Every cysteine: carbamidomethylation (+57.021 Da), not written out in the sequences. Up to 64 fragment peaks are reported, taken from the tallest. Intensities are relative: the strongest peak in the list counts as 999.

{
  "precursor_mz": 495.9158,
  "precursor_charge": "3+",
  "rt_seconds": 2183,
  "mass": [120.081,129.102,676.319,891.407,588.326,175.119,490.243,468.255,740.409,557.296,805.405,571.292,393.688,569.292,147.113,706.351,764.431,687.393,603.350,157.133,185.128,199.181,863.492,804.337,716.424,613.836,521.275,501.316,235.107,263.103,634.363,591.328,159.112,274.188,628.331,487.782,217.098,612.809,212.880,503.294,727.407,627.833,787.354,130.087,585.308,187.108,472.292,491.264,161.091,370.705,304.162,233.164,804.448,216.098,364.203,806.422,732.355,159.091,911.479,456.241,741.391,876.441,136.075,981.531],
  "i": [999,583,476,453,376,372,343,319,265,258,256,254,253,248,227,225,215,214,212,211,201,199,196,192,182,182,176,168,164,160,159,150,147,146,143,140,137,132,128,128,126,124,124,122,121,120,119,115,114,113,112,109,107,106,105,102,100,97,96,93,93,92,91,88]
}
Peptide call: MGQGMGAIHLSEVR (prob. 90%)
Modified residues: none; Monoisotopic mass: 1484.7228 Da; Source protein: Lysyl oxidase homolog 3 (LOXL3, P58215); Location: 362-375; Order not fixed by the main ion series: M1-Q3, G4-M5, G6-I8, L10-E12
Fragment matches: {"175.119": "y1", "490.243": "precursor-NH3+++", "740.409": "y6", "603.350": "y5", "274.188": "y2", "585.308": "y11++", "370.705": "y6++", "981.531": "y9"}

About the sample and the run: The material is from Homo sapiens. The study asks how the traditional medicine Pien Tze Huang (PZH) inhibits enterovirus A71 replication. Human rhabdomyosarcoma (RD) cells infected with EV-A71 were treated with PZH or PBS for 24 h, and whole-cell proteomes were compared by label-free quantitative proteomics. Sample details: strain: RD cell line; EV-A71 strain H; material: cells; medium: DMEM with 2% FBS; treatment: EV-A71 infection + vehicle (PBS); dose: MOI 0.01; time: 24 h. Peptides were produced with trypsin as the protease. Spectra were recorded on Q Exactive HF using HCD fragmentation.